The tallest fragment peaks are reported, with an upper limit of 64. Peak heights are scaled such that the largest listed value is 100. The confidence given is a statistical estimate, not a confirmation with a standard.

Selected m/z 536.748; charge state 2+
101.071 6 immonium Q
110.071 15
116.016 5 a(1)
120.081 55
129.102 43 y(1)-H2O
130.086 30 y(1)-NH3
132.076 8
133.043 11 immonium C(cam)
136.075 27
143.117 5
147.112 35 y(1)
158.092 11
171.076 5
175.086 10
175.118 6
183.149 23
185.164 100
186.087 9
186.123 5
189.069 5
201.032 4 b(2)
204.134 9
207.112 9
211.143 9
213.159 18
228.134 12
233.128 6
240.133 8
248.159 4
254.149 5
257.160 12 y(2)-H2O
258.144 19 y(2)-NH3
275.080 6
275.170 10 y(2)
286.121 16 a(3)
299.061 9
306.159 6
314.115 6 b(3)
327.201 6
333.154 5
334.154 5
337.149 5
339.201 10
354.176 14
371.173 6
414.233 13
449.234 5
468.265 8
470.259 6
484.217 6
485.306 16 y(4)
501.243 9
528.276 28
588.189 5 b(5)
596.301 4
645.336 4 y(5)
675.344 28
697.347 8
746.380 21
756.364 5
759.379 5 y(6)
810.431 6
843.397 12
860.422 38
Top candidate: C(+39.99)GINC(+57.02)PIQK (0.75)
Measured neutral mass: 1071.481 Da

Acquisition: The sample comes from Rattus norvegicus. Cleavage enzyme: trypsin.